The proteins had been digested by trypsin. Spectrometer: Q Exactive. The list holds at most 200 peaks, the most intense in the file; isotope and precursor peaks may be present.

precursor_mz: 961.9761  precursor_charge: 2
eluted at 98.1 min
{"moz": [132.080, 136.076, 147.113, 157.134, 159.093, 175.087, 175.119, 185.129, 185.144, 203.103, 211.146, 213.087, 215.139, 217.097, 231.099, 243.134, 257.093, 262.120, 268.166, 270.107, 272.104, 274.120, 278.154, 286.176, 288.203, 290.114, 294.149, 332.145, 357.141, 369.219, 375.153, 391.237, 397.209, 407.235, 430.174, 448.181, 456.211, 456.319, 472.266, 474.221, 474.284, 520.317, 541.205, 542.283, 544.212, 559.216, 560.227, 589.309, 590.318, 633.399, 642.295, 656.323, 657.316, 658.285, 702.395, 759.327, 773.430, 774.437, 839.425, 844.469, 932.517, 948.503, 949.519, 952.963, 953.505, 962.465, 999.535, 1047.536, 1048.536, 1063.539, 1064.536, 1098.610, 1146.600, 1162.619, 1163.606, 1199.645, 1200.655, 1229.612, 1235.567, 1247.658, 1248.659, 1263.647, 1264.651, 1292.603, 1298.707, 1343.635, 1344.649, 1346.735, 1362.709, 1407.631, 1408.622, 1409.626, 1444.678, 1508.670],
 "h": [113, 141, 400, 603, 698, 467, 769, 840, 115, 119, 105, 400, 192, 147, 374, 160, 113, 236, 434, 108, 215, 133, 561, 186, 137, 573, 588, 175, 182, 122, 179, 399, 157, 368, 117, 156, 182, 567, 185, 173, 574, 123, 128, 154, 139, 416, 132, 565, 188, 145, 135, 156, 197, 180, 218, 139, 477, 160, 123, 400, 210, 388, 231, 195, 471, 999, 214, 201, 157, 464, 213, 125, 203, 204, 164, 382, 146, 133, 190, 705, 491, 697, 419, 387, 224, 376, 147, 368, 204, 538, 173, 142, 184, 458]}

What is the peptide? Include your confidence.
WSGTEVTVDGEELLIM[Oxidation]K
Chance of being right: 0.98
Alternative assignments: nothing close

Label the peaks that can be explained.
159.093	Imm-W
1263.647	y11
294.149	y2
456.319	y4-CH4SO
1063.539	y9
1264.651	y11 M+1
147.113	y1
948.503	y8
407.235	y3
999.535	y9-CH4SO
1064.536	y9 M+1
1162.619	y10
1362.709	y12
952.963	precursor-H2O++
633.399	y5
642.295	b6-H2O
274.120	b2
1098.610	y10-CH4SO
520.317	y4

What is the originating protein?
Co-chaperonin GroES (groES, Q9Z463), residues 70 to 86.

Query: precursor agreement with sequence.
The computed m/z is 961.9744; the error is therefore +1.7 ppm.

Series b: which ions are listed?
b2.